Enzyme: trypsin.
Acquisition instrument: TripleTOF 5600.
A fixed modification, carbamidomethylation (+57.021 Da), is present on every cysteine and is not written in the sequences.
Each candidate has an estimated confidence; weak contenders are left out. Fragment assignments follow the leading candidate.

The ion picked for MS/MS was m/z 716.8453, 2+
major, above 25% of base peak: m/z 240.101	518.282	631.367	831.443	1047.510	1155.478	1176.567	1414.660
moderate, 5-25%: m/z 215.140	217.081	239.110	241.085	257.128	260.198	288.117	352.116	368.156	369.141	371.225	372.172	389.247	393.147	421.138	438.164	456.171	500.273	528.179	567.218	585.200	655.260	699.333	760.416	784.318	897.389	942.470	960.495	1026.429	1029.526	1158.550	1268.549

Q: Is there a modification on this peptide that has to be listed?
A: Modifications to report: none.

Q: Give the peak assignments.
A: 217.081 [internal-ES] | 239.110 [b2-H2O] | 240.101 [b2-NH3] | 257.128 [b2] | 260.198 [y2] | 368.156 [b3-H2O] | 369.141 [b3-NH3] | 371.225 [y3-H2O] | 456.171 [b4-NH3] | 500.273 [y4-H2O] | 518.282 [y4] | 631.367 [y5] | 655.260 [b6-H2O] | 760.416 [y6] | 784.318 [b7-H2O] | 831.443 [y7] | 897.389 [b8-H2O] | 942.470 [y8-H2O] | 960.495 [y8] | 1026.429 [b9-H2O] | 1029.526 [y9-H2O] | 1047.510 [y9] | 1155.478 [b10-H2O] | 1158.550 [y10-H2O] | 1176.567 [y10] | 1268.549 [b11-H2O]

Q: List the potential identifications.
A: QQESEAELEELK
Certainty: 99%